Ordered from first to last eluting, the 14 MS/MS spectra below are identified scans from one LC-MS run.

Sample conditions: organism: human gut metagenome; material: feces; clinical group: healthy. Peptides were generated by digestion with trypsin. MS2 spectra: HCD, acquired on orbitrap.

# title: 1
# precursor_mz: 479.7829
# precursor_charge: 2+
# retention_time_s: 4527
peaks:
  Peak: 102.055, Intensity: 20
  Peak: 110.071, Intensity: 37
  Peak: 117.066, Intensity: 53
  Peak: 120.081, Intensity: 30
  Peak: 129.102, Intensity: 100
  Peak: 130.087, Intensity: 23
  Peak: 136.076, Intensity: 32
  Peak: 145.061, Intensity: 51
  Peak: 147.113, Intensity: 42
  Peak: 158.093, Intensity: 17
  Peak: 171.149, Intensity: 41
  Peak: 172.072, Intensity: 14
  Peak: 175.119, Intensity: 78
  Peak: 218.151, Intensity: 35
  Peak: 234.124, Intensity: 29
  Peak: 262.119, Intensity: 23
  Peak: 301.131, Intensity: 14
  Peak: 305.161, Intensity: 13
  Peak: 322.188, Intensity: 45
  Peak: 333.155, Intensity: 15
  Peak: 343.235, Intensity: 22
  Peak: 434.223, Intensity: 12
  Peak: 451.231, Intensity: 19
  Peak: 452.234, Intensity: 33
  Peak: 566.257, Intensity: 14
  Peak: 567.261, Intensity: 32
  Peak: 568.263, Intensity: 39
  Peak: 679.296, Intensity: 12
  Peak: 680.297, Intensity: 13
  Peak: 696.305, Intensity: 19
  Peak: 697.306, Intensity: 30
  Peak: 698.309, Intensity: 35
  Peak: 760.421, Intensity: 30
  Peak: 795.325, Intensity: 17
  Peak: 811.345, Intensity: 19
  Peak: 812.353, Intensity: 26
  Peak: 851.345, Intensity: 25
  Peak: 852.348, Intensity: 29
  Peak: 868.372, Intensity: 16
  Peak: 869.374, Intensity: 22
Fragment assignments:
129.102	y1-H2O
147.113	y1
171.149	a2
760.421	y7
130.087	y1-NH3
343.235	y3
First choice: VVTTNTPVK
Conf.: good, 90%
Calculated monoisotopic mass: 957.5495 Da; Matched intensity: 22%; Bonds covered: 3 of 8

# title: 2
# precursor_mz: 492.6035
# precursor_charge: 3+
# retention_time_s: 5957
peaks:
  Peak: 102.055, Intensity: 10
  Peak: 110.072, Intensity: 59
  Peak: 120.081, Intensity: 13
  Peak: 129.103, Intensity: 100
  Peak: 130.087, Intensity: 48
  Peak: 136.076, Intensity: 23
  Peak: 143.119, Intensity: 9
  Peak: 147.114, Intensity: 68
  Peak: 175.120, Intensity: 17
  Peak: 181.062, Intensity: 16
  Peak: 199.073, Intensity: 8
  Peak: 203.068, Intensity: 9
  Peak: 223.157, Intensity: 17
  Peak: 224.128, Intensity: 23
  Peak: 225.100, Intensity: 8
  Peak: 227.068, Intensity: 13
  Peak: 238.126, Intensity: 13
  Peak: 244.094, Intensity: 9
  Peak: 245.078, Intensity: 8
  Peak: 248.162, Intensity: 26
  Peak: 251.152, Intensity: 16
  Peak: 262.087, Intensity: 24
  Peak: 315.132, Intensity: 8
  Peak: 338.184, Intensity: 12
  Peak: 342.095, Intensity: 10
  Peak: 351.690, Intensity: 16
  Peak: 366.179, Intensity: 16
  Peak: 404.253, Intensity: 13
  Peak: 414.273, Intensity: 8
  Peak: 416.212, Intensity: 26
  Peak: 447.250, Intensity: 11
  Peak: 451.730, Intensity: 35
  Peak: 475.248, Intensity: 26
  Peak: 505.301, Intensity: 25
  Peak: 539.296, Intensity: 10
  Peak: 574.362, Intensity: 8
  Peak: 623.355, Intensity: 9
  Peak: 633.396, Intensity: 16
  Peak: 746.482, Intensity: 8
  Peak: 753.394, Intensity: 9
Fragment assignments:
129.103	y1-H2O
147.114	y1
130.087	y1-NH3
351.690	b6++
404.253	y4
338.184	y7++
First choice: TAKRMNVSPSAVSK
Conf.: good, 90%
Calculated monoisotopic mass: 1474.7926 Da; Matched intensity: 32%; Bonds covered: 4 of 13

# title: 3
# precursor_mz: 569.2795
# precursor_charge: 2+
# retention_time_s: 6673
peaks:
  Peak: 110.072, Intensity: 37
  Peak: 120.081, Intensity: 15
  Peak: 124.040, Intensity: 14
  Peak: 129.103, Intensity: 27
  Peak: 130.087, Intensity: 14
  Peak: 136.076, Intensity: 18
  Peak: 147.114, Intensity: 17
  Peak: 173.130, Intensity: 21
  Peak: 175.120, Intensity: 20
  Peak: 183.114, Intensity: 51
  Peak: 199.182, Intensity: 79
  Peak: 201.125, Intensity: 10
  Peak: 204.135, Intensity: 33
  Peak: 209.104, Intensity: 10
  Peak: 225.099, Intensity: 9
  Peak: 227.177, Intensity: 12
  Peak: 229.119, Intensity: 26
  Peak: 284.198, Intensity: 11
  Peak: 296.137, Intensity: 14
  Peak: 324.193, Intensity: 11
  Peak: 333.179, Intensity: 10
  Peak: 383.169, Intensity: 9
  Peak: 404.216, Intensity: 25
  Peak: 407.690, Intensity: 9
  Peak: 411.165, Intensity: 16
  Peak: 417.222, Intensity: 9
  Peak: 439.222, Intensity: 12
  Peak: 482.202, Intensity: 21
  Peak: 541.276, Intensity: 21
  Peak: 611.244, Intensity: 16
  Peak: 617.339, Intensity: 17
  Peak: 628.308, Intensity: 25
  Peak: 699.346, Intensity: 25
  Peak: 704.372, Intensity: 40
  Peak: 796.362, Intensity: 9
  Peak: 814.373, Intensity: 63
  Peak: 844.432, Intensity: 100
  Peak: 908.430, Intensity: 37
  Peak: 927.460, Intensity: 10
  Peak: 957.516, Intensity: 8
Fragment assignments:
814.373	y8
183.114	a2
110.072	Imm-H
204.135	y2
129.103	y1-H2O
699.346	y7
628.308	y6
404.216	y4
541.276	y5
147.114	y1
411.165	int DASH
296.137	int ASH
130.087	y1-NH3
439.222	b4
324.193	b3
333.179	y3
927.460	y9
407.690	y8++
796.362	y8-H2O
First choice: (pyro)-QVIDASHAEGK
Conf.: firm, 99%
Calculated monoisotopic mass: 1136.5462 Da; Matched intensity: 46%; Bonds covered: 9 of 10

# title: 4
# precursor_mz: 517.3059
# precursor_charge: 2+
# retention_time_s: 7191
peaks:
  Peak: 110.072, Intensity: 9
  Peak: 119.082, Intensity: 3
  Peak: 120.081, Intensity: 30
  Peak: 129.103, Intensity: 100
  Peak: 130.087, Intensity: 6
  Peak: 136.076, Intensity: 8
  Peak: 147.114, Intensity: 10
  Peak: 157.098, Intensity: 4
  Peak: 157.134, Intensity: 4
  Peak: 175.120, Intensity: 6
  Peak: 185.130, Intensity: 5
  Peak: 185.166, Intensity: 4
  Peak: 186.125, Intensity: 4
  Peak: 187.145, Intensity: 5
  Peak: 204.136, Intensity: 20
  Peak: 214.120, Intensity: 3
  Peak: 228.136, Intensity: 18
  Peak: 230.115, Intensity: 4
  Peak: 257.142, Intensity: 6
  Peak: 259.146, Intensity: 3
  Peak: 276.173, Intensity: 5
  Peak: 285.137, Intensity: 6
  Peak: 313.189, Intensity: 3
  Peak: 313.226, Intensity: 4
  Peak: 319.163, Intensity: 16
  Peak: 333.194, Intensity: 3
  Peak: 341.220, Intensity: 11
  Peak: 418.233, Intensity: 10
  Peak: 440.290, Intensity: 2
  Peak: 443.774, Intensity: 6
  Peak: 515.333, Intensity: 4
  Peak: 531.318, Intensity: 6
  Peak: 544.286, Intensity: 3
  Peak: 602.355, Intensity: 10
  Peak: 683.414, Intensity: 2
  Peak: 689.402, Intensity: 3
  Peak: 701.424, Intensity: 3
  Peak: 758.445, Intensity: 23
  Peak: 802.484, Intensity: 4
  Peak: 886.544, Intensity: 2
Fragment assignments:
129.103	y1-H2O
120.081	Imm-F
758.445	y8
204.136	y2
228.136	int GVA
319.163	y3
341.220	int GVAL
418.233	y4
147.114	y1
602.355	y6
531.318	y5
443.774	y9++
130.087	y1-NH3
276.173	b2
185.130	int AL
157.098	int GV
186.125	y2-H2O
157.134	int AL-CO
333.194	b3
259.146	b2-NH3
701.424	y7
683.414	y7-H2O
886.544	y9
First choice: FKGVALVDGK
Conf.: firm, 99%
Calculated monoisotopic mass: 1032.5968 Da; Matched intensity: 80%; Bonds covered: 9 of 9

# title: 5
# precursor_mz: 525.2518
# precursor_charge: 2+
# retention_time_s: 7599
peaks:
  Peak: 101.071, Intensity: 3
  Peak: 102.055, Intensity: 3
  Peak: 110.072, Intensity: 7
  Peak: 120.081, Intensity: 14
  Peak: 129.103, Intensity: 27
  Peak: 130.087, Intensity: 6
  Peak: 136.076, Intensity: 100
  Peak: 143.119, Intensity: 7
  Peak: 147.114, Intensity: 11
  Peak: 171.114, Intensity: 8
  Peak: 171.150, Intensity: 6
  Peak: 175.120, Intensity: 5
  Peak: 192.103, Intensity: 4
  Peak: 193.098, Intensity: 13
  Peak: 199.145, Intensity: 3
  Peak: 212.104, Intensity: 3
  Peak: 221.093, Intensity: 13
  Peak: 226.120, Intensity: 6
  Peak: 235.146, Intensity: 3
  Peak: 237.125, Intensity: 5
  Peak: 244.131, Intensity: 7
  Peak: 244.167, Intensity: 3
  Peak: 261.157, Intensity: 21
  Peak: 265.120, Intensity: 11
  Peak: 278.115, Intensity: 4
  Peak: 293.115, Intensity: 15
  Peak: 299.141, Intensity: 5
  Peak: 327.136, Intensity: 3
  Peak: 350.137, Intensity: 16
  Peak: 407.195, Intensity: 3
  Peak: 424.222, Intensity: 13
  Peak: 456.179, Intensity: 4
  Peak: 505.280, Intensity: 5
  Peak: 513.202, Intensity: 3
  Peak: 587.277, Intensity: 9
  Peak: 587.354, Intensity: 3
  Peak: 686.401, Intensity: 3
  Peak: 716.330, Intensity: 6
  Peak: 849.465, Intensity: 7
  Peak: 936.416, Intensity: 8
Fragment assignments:
136.076	Imm-Y
129.103	y1-H2O
261.157	y2
350.137	int GYE
293.115	int YE
424.222	y3
221.093	int GY
193.098	int GY-CO
265.120	int YE-CO
147.114	y1
936.416	y7
171.114	b2
143.119	a2
244.131	y2-NH3
716.330	y5
130.087	y1-NH3
299.141	int YY-CO
278.115	int YN
456.179	int YEY
513.202	int GYEY
102.055	Imm-E
327.136	int YY
407.195	y3-NH3
First choice: LGYEYYNK
Conf.: firm, 99%
Calculated monoisotopic mass: 1048.4866 Da; Matched intensity: 78%; Bonds covered: 6 of 7

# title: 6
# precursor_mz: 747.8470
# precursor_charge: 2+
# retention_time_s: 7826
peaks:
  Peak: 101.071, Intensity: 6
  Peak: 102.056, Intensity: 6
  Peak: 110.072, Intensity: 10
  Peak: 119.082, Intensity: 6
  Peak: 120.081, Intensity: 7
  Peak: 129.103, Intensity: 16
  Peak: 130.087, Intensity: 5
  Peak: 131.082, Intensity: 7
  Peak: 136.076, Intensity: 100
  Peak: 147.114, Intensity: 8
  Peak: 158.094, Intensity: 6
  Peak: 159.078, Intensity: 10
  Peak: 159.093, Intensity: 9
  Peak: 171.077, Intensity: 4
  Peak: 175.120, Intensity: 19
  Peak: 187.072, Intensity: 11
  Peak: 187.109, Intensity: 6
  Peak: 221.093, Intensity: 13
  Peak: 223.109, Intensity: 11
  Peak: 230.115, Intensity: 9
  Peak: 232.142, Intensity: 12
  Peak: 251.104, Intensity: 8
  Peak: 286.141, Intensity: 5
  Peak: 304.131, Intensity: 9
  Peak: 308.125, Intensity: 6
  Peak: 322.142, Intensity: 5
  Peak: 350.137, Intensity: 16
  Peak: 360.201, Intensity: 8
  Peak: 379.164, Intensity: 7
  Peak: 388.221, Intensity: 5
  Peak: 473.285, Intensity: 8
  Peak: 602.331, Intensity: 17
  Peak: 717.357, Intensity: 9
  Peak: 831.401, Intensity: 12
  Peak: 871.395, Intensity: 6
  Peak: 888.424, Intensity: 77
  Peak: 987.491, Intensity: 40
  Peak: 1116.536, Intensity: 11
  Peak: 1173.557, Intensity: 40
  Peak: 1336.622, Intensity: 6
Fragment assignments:
136.076	Imm-Y
888.424	y8
987.491	y9
1173.557	y11
175.120	y1
602.331	y5
350.137	int YGE
221.093	int YG
232.142	y2
831.401	y7
1116.536	y10
223.109	int SY-CO
187.072	int GE
159.078	b2
717.357	y6
304.131	b3-H2O
473.285	y4
251.104	int SY
360.201	y3
379.164	b4
131.082	a2
308.125	int SYG
1336.622	y12
871.395	y8-NH3
102.056	Imm-E
101.071	Imm-Q
158.094	y1-NH3
322.142	b3
286.141	int GEV
First choice: ASYGEVGNDELQGR
Conf.: firm, 99%
Calculated monoisotopic mass: 1493.6746 Da; Matched intensity: 85%; Bonds covered: 12 of 13

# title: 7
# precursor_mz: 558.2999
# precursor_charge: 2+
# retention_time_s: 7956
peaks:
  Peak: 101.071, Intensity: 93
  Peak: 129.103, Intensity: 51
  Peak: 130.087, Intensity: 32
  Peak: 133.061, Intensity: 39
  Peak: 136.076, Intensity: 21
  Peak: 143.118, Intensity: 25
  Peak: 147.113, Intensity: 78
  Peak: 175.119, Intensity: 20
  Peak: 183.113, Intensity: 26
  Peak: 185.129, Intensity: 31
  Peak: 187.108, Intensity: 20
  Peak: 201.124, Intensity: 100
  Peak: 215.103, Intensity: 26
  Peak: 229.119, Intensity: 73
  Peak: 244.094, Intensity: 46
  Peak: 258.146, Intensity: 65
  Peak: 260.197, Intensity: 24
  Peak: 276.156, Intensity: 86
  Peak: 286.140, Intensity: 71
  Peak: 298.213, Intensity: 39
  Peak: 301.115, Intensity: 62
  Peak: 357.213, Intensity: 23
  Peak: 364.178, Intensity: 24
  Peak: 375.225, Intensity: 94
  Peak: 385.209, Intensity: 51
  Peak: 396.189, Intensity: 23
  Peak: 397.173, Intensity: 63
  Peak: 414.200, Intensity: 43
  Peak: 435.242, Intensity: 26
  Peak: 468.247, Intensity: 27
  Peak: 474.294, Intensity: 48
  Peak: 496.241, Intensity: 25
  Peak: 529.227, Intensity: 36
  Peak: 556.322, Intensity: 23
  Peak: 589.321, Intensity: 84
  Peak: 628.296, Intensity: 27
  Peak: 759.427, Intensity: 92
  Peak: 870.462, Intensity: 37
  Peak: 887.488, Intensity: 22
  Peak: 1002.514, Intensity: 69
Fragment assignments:
201.124	a2
375.225	y3
101.071	Imm-Q
759.427	y7
276.156	y2
589.321	y5
147.113	y1
229.119	b2
286.140	int GID
1002.514	y9
258.146	y2-H2O
397.173	b4-NH3
301.115	int DQG
129.103	y1-H2O
385.209	int GIDV
474.294	y4
244.094	int DQ
414.200	b4
870.462	y8-NH3
130.087	y1-NH3
215.103	int DV
435.242	y8-H2O++
357.213	y3-H2O
396.189	b4-H2O
887.488	y8
187.108	int DV-CO
First choice: IDQGIDVVEK
Conf.: firm, 99%
Calculated monoisotopic mass: 1114.5870 Da; Matched intensity: 79%; Bonds covered: 9 of 9

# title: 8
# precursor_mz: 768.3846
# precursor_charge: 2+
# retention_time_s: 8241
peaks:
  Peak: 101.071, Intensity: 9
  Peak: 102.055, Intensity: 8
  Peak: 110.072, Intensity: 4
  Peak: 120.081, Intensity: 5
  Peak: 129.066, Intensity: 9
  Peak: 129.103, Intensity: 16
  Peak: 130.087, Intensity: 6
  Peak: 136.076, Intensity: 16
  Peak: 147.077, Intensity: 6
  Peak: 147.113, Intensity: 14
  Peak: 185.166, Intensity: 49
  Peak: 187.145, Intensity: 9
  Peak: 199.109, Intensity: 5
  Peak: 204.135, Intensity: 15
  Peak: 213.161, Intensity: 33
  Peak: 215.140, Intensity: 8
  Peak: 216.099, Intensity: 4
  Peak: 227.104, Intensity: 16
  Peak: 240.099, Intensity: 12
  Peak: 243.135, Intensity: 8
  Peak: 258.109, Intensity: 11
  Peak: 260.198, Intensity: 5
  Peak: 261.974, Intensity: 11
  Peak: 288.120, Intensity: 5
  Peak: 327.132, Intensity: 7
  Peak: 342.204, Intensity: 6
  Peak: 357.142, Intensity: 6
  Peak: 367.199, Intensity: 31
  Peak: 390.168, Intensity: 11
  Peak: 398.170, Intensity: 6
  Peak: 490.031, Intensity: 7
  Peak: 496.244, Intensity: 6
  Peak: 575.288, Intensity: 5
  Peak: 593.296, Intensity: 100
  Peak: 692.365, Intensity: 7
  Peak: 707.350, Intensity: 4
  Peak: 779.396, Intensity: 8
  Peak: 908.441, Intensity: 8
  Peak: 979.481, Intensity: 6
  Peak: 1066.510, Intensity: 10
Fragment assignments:
593.296	y5
185.166	a2
213.161	b2
367.199	y3
129.103	y1-H2O
227.104	int PE
136.076	Imm-Y
204.135	y2
147.113	y1
240.099	int EQ-H2O
258.109	int EQ
390.168	int PEY
1066.510	y10
101.071	Imm-Q
779.396	y7
102.055	Imm-E
908.441	y8
215.140	int LE-CO
243.135	int LE
692.365	y6
979.481	y9
342.204	b3
130.087	y1-NH3
496.244	y4
288.120	int SAE
199.109	int PE-CO
575.288	y5-H2O
216.099	int QS
First choice: VLEQSAESVPEYGK
Conf.: firm, 99%
Calculated monoisotopic mass: 1534.7515 Da; Matched intensity: 84%; Bonds covered: 12 of 13

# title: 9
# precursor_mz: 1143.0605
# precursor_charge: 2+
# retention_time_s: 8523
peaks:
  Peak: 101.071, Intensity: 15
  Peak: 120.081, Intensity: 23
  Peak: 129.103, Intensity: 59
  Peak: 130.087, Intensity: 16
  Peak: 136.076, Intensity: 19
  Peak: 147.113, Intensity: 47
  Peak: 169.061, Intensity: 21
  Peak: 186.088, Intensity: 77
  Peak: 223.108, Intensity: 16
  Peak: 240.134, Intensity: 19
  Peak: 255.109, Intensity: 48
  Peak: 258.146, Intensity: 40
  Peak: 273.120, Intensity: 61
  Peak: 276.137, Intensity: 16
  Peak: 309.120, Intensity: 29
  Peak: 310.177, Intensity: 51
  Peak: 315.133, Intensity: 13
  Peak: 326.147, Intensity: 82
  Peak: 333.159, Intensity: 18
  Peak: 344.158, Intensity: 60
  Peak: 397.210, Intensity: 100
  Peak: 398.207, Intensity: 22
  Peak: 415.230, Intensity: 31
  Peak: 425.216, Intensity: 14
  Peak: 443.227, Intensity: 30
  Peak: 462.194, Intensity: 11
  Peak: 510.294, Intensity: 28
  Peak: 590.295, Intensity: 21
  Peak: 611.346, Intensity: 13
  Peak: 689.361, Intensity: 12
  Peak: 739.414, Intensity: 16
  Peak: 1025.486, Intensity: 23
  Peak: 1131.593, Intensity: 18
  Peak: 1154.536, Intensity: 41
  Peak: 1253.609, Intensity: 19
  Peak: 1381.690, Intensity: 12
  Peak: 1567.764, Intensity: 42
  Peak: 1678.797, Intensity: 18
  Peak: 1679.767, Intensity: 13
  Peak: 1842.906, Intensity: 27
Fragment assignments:
397.210	y3
326.147	b4-H2O
186.088	b2
273.120	b3
344.158	b4
129.103	y1-H2O
310.177	y2
255.109	b3-H2O
147.113	y1
1567.764	y14
1154.536	y10
258.146	int EK
415.230	a5
443.227	b5
510.294	y4
1842.906	y16
120.081	Imm-F
1025.486	y9
169.061	b2-NH3
590.295	b6
240.134	int EK-H2O
136.076	Imm-Y
1253.609	y11
1131.593	b11
333.159	int FQG
1678.797	y15-NH3
130.087	y1-NH3
276.137	int FQ
101.071	Imm-Q
425.216	b5-H2O
611.346	y5
315.133	int QGE
1381.690	y12
First choice: GQSAVFQGEKVEGNDQTISYK
Conf.: firm, 99%
Calculated monoisotopic mass: 2284.0972 Da; Matched intensity: 90%; Bonds covered: 15 of 20

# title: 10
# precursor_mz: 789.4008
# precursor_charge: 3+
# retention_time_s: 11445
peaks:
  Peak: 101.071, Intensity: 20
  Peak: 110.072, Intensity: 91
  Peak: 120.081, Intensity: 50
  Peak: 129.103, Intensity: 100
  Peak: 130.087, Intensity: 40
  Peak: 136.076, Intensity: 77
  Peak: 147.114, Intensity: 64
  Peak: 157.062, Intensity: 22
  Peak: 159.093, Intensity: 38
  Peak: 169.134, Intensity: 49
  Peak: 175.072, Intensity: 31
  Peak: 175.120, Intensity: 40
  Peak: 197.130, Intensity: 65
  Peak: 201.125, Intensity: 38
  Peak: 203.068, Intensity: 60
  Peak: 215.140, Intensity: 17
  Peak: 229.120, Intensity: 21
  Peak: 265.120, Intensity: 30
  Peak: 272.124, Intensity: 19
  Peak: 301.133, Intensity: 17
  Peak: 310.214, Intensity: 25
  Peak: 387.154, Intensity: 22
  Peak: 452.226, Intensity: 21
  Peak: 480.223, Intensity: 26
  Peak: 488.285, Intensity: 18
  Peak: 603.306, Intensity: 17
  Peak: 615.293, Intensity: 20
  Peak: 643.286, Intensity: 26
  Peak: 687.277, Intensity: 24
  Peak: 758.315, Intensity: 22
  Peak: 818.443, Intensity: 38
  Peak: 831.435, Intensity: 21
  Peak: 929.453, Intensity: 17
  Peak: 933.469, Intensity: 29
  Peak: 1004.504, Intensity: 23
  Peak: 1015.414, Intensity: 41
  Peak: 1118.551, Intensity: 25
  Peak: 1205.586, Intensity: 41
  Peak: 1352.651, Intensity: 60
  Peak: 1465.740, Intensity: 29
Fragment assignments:
129.103	y1-H2O
110.072	Imm-H
136.076	Imm-Y
147.114	y1
1015.414	b10
130.087	y1-NH3
687.277	b6
387.154	b4
758.315	b7
101.071	Imm-Q
272.124	b3
First choice: DGVDYHAAADLTGQANHLGVTIK
Conf.: good, 90%
Calculated monoisotopic mass: 2365.1662 Da; Matched intensity: 36%; Bonds covered: 6 of 22

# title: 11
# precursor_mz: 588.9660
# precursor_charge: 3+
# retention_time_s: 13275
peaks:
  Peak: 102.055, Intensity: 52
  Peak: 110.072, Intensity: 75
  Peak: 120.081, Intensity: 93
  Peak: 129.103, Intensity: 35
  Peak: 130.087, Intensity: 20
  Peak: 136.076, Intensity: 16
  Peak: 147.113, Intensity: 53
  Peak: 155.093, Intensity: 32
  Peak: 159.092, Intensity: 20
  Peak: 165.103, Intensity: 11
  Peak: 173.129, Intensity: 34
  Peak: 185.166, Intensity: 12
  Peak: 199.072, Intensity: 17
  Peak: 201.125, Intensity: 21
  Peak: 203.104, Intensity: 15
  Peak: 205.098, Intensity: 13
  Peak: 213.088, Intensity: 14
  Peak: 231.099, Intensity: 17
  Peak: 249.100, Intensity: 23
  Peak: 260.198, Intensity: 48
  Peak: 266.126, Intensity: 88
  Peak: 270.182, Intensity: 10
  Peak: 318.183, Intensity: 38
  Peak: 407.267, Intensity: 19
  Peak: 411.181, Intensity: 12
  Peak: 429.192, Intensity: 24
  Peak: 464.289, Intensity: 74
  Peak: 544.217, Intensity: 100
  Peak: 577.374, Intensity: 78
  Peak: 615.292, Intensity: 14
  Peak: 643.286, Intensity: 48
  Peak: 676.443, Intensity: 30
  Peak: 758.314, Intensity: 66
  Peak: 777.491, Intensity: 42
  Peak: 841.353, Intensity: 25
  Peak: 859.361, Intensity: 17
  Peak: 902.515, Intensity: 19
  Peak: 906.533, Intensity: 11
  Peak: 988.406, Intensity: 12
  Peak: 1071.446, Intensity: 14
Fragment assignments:
544.217	b4
120.081	Imm-F
266.126	b2
577.374	y5
110.072	Imm-H
464.289	y4
758.314	b6
147.113	y1
102.055	Imm-E
260.198	y2
643.286	b5
777.491	y7
318.183	int IGF
129.103	y1-H2O
173.129	int TV-CO
676.443	y6
841.353	b7-H2O
429.192	b3
249.100	b2-NH3
201.125	int TV
130.087	y1-NH3
407.267	y3
231.099	int TE
859.361	b7
136.076	Imm-Y
203.104	int TE-CO
615.292	a5
1071.446	b9-H2O
213.088	int TE-H2O
205.098	int GF
411.181	b3-H2O
988.406	b8
906.533	y8
270.182	int VIG
First choice: HQYDVDTETVIGFLK
Conf.: firm, 99%
Calculated monoisotopic mass: 1763.8730 Da; Matched intensity: 92%; Bonds covered: 13 of 14

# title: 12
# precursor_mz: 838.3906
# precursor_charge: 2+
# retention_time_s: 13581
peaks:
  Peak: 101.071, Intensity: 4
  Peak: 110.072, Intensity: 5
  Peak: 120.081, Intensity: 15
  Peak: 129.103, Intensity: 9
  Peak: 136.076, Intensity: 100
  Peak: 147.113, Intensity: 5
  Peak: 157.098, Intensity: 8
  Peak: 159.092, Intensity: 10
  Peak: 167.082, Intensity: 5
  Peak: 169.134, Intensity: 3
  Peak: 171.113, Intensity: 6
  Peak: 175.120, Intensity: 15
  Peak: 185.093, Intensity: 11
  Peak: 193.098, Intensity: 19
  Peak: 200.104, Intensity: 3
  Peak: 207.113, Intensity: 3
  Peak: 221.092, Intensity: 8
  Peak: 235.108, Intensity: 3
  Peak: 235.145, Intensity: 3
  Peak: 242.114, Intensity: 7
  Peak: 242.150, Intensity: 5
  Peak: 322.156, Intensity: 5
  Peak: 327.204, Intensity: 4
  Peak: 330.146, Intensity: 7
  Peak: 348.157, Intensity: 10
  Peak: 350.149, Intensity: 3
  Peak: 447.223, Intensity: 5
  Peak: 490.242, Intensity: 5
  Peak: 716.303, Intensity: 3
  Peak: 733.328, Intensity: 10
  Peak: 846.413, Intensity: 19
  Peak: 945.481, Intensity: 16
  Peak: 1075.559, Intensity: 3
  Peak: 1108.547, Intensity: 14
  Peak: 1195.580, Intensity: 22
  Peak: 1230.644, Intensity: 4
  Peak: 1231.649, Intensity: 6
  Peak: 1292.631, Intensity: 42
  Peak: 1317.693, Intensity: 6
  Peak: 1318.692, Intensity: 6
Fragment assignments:
136.076	Imm-Y
1292.631	y10
1195.580	y9
846.413	y6
193.098	a2
945.481	y7
175.120	y1
1108.547	y8
185.093	int PS
159.092	Imm-W
733.328	y5
348.157	int YPS
157.098	int PS-CO
221.092	b2
330.146	int YPS-H2O
490.242	y3
447.223	int PSYV
167.082	int PS-H2O
327.204	int VLN
716.303	y5-NH3
First choice: GYYPSYVLNEWER
Conf.: firm, 99%
Calculated monoisotopic mass: 1674.7678 Da; Matched intensity: 76%; Bonds covered: 9 of 12

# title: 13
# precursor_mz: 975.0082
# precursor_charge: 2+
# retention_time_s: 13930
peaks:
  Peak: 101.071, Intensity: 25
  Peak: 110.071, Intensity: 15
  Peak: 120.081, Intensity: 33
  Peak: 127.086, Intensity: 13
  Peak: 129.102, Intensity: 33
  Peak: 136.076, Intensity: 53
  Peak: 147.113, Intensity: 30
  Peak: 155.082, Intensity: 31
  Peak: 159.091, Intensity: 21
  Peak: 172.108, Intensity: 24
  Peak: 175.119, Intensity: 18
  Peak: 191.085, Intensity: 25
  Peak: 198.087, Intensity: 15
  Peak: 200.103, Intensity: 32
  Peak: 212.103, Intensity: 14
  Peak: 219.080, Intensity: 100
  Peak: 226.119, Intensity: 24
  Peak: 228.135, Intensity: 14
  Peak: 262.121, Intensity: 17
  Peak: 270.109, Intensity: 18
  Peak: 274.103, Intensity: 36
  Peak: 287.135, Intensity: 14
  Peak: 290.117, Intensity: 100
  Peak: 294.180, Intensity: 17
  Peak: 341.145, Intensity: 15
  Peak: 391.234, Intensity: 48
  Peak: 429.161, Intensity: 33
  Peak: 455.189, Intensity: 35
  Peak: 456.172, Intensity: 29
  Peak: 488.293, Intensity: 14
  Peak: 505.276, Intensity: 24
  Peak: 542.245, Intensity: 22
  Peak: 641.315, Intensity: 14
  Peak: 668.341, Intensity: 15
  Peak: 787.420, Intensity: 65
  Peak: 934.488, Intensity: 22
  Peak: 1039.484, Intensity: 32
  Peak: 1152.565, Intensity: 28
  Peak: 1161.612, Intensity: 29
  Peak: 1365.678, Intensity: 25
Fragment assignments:
219.080	b2
290.117	b3
787.420	y7
429.161	int PSDE
120.081	Imm-F
129.102	y1-H2O
155.082	b2-CH4SO
147.113	y1
1161.612	y11
191.085	a2
101.071	Imm-Q
226.119	b3-CH4SO
542.245	int PSDEI
934.488	y8
262.121	a3
228.135	int IGG
641.315	int PSDEIV
First choice: M(ox)AALGQSIGGIFPSDEIVK
Conf.: good, 90%
Calculated monoisotopic mass: 1947.9976 Da; Matched intensity: 53%; Bonds covered: 6 of 18

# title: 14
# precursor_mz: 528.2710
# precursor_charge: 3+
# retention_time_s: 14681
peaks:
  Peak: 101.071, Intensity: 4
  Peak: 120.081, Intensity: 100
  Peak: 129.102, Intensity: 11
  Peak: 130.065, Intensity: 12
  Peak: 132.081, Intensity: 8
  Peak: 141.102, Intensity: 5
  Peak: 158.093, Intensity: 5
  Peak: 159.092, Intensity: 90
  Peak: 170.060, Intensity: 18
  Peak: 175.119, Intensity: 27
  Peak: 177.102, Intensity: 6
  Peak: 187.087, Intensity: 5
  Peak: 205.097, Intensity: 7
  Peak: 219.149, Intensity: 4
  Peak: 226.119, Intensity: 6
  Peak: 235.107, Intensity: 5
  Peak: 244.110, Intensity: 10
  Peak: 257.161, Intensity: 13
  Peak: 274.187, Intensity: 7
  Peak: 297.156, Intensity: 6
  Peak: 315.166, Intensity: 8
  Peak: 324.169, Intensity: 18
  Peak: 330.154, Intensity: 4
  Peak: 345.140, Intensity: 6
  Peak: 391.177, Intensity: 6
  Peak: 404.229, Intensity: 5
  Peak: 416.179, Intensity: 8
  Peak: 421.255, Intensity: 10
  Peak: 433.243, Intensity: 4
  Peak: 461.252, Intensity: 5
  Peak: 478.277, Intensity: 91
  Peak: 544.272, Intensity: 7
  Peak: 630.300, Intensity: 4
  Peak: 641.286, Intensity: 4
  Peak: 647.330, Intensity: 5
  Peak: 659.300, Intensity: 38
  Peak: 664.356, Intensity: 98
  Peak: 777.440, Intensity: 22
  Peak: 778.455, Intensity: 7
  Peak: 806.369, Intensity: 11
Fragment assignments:
120.081	Imm-F
664.356	y5
478.277	y4
159.092	Imm-W
659.300	b6
175.119	y1
777.440	y6
324.169	y5-NH3++
257.161	y2-NH3
806.369	b7
244.110	int WG
421.255	y3
416.179	int ATQD
315.166	b3
274.187	y2
544.272	b5
205.097	int GF
391.177	int WGF
297.156	b3-H2O
226.119	b2-H2O
345.140	int TQD
177.102	int GF-CO
647.330	y5-NH3
461.252	y4-NH3
404.229	y3-NH3
158.093	y1-NH3
641.286	b6-H2O
330.154	b6++
101.071	Imm-Q
First choice: DKATQDFLWGFVR
Conf.: firm, 99%
Calculated monoisotopic mass: 1581.7940 Da; Matched intensity: 88%; Bonds covered: 9 of 12